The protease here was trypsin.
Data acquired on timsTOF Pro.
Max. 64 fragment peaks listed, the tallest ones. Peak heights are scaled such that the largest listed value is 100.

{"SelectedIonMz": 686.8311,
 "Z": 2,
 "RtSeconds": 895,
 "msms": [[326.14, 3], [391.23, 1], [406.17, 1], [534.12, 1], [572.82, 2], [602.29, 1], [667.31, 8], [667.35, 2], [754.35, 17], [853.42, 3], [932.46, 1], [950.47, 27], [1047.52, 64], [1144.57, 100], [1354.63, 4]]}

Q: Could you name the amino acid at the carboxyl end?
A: Residue: arginine (R).

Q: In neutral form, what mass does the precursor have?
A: Multiplying (m/z − 1.00728) by 2 gives a neutral mass of 1371.648 Da.

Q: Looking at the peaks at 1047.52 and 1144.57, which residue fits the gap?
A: The spacing of 97.05 matches proline (P), whose residue mass is 97.05.

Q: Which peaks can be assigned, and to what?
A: 667.31 -> y6 | 754.35 -> y7 +S | 853.42 -> y8 +V | 950.47 -> y9 +P | 1047.52 -> y10 +P | 1144.57 -> y11 +P | 326.14 -> b3 +NNP | 932.46 -> y9-H2O | 406.17 -> b4-NH3 | 602.29 -> b6-NH3 | 391.23 -> PPPV internal

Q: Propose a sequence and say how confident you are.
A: NNPPPVSGGSQYR
Posterior probability: 0.99

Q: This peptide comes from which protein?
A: Fibrinogen beta chain (LOC110531328, A0A8C7QGH4, Oncorhynchus mykiss), residues 55 to 67 (other genes whose proteins hold it: 2).

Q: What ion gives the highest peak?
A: Ion y11 is the peak at m/z 1144.57: the last 11 residues (PPPVSGGSQYR), charge 1+.

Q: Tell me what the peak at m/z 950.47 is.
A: m/z 950.47 is labelled y9, which refers to the last 9 residues (PVSGGSQYR), charge 1+.

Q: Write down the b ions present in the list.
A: b3.